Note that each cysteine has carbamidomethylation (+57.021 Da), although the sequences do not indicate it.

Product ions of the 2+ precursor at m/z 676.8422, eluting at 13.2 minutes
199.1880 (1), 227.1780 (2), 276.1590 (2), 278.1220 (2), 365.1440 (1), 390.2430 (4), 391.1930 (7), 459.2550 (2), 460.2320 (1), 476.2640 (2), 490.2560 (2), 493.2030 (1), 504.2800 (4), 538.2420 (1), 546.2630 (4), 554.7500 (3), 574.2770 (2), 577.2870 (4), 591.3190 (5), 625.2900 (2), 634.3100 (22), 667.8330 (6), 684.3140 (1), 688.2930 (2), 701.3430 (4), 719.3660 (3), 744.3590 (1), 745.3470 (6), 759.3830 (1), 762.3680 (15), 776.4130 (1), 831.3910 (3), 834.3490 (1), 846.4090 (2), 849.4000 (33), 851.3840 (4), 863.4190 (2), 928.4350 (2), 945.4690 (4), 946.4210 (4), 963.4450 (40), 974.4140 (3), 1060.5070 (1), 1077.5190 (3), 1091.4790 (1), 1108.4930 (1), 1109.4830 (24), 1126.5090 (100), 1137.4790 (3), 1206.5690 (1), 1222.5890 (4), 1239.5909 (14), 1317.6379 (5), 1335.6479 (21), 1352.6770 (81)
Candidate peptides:
  LIYNSQGSVDEK: 99%
Mods: none | Precursor error: +5.8 ppm | Explained intensity: 84% | Cleavages seen: 10 of 11 | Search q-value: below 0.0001 | Precursor neutral mass: 1351.670 Da | Order taken from the database: V9-D10
Labelled peaks:
- 1126.5090: y10
- 1352.6770: precursor
- 963.4450: y9
- 849.4000: y8
- 1109.4830: y10-NH3
- 634.3100: y6
- 762.3680: y7
- 1239.5909: y11
- 667.8330: precursor-H2O++
- 745.3470: y7-NH3
- 591.3190: b5
- 946.4210: y9-NH3
- 504.2800: b4
- 577.2870: y5
- 390.2430: b3
- 945.4690: b9-NH3
- 1077.5190: b10
- 719.3660: b6
- 831.3910: y8-H2O
- 554.7500: y10-H2O++
- 227.1780: b2
- 490.2560: y4
- 276.1590: y2
- 846.4090: b8-NH3
- 863.4190: b8
- 744.3590: y7-H2O
- 776.4130: b7
- 1060.5070: b10-NH3
- 1108.4930: y10-H2O
- 759.3830: b7-NH3
- 1206.5690: b11

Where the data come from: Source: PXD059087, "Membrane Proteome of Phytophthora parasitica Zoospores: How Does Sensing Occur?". The sample comes from Phytophthora nicotianae. Sample conditions: material: zoospore flagella membrane fraction; time: zoospore stage; medium: V8 liquid medium, then 2% water agar for 7 days, zoospores released in water; extract: membrane-enriched (Mem-PER), SDS-PAGE gel band in-gel tryptic digest. Proteins were proteolysed with trypsin. Data were collected on timsTOF Pro.